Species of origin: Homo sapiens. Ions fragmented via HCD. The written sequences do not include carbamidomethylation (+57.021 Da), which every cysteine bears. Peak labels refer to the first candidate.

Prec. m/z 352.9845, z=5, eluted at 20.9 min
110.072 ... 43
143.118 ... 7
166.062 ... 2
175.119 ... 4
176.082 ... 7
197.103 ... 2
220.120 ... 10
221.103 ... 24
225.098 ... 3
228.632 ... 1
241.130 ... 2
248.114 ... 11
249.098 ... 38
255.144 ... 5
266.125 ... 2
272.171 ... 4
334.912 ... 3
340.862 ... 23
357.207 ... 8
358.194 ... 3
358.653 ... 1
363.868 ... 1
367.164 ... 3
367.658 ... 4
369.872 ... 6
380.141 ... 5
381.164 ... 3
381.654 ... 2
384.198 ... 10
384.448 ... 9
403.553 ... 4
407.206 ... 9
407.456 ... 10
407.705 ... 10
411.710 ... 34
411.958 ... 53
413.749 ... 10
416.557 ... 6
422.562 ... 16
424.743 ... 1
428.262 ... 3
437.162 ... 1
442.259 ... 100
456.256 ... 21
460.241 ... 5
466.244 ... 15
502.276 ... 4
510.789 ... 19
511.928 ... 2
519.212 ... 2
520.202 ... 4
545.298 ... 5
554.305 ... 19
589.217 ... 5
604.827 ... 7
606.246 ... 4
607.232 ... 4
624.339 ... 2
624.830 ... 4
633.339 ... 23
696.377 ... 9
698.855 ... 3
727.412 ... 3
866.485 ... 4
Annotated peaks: 175.12 is y1 +R, 272.17 is y2 +P, 456.26 is y4 +PS, 228.63 is y4 2+, 357.21 is y6 2+ +TR, 413.75 is y7 2+ +I, 442.26 is y8 2+ +G, 510.79 is y9 2+ +H, 340.86 is y9 3+, 554.31 is y10 2+ +S, 369.87 is y10 3+, 604.83 is y11 2+ +T, 403.55 is y11 3+, 633.34 is y12 2+ +G, 422.56 is y12 3+, 698.86 is y13 2+ +M, 466.24 is y13 3+, 511.93 is y14 3+ +H, 255.14 is y2-NH3, 220.12 is y4-NH3 2+, 696.38 is y6-NH3, 866.49 is y8-NH3, 502.28 is y9-NH3 2+, 545.30 is y10-H2O 2+, 624.34 is y12-H2O 2+, 624.83 is y12-NH3 2+, 197.10 is int SH-CO, 225.10 is int SH, 266.13 is int QH, 428.26 is int GITR, 110.07 is imm. H
Proposed peptide: VQHMGTSHGITRPSPR (0.99)
Modifications: none
Calculated mass: 1759.8900 Da
Measured neutral mass: 1759.886 Da